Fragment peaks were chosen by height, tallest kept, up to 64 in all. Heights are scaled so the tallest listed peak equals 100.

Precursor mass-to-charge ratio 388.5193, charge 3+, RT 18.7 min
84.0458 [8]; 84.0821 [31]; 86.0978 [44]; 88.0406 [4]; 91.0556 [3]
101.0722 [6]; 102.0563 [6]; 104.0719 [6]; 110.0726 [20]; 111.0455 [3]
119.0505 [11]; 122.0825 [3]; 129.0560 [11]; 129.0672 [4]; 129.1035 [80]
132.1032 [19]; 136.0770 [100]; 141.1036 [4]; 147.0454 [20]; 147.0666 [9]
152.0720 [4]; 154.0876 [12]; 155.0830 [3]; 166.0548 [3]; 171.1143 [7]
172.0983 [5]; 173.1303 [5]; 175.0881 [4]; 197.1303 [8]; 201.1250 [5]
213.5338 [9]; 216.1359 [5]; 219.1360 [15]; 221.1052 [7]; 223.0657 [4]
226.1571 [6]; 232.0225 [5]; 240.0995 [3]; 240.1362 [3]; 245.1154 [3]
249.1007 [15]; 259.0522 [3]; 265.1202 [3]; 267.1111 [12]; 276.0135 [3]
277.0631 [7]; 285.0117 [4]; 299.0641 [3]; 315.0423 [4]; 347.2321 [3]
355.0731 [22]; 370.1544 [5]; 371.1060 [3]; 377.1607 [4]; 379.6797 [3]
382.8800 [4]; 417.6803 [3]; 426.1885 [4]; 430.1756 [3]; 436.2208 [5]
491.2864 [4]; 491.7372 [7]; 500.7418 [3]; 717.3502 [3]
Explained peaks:
mz,ion
132.1032,y1
219.1360,y2
347.2321,y3
491.2864,y5
436.2208,y8^2+
500.7418,y9^2+
430.1756,b3
201.1250,y2-H2O
717.3502,y7-NH3
491.7372,y9-H2O^2+
265.1202,a2
84.0458,E-H2O immonium
84.0821,K-NH3 immonium
86.0978,L/I immonium
88.0406,D immonium
101.0722,Q immonium
102.0563,E immonium
110.0726,H immonium
136.0770,Y immonium
Best hit: YEHQDGSKSL
Match confidence: confident
Modifications: none
Molecular formula: C49H74N14O19
Matched intensity: 45%
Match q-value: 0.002
Species: Homo sapiens

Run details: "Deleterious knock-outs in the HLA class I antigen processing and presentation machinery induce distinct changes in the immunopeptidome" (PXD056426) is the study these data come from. Sample from Homo sapiens. Sample details: strain: HAP1; material: cultured cells; extract: HLA class I immunopeptides (W6/32 immunoprecipitation). Enzyme: none (no digestion step). The peptide ions were fragmented by HCD; the mass spectrometer was Q Exactive HF.